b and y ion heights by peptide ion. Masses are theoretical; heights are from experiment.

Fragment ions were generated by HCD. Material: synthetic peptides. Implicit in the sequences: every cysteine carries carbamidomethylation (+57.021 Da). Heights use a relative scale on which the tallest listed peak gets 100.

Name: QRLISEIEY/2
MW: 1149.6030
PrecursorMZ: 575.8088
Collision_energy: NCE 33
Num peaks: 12
182.0812 97 y1
285.1670 3 b2
311.1237 5 y2
364.2085 5 b6++
398.2510 4 b3
511.3351 9 b4
598.3671 9 b5
640.2825 2 y5
727.4097 100 b6
840.4938 47 b7
866.4506 2 y7
969.5364 34 b8

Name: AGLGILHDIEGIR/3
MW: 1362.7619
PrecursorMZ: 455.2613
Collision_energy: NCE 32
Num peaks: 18
129.0659 14 b2
175.1190 14 y1
242.1499 4 b3
299.1714 4 b4
345.2245 21 y3
420.2221 100 y7++
474.2671 18 y4
476.7642 48 y8++
533.3062 8 y9++
561.8170 80 y10++
587.3511 35 y5
618.3589 13 y11++
646.8697 25 y12++
702.3781 80 y6
839.4370 67 y7
952.5211 31 y8
1065.6051 1 y9
1122.6266 3 y10

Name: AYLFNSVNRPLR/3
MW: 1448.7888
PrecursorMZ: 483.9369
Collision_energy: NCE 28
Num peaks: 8
175.1190 2 y1
235.1077 15 b2
348.1918 2 b3
421.2538 2 y7++
478.2752 15 y8++
551.8094 57 y9++
608.3515 100 y10++
689.8831 6 y11++

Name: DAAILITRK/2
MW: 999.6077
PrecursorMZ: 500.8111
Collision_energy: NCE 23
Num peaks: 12
187.0713 25 b2
258.1085 75 b3
371.1925 42 b4
372.2605 25 y6++
404.2616 17 y3
407.7791 42 y7++
443.2976 17 y8++
484.2766 17 b5
517.3456 50 y4
630.4297 100 y5
743.5138 25 y6
814.5509 8 y7

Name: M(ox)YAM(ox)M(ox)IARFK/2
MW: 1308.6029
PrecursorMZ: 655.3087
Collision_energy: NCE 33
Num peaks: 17
147.1128 19 y1
294.1812 24 y2
311.1060 100 b2
382.1431 100 b3
391.2231 6 y6++
450.2823 42 y3
464.7408 10 y7++
500.2593 25 y8++
508.7217 9 b8++
521.3195 97 y4
529.1785 15 b4
581.7910 18 y9++
634.4035 69 y5
781.4389 54 y6
928.4743 42 y7
999.5114 61 y8
1162.5747 7 y9

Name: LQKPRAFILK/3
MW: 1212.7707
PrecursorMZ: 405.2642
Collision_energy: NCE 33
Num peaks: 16
147.1128 100 y1
242.1499 24 b2
260.1969 43 y2
373.2809 3 y3
374.2474 2 y6++
421.2558 13 b7++
422.7738 39 y7++
477.7978 13 b8++
486.8213 62 y8++
520.3494 5 y4
550.8506 30 y9++
747.4875 3 y6
841.5043 49 b7
844.5403 65 y7
954.5883 40 b8
972.6353 4 y8

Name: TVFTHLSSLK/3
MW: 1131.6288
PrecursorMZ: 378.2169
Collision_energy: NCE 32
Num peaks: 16
147.1128 79 y1
201.1234 31 b2
260.1969 19 y2
342.7056 100 y6++
347.2289 17 y3
348.1918 2 b3
393.2294 51 y7++
434.2609 65 y4
449.2395 2 b4
466.7636 23 y8++
516.2979 2 y9++
547.3450 74 y5
586.2984 7 b5
684.4039 50 y6
785.4516 27 y7
932.5200 4 y8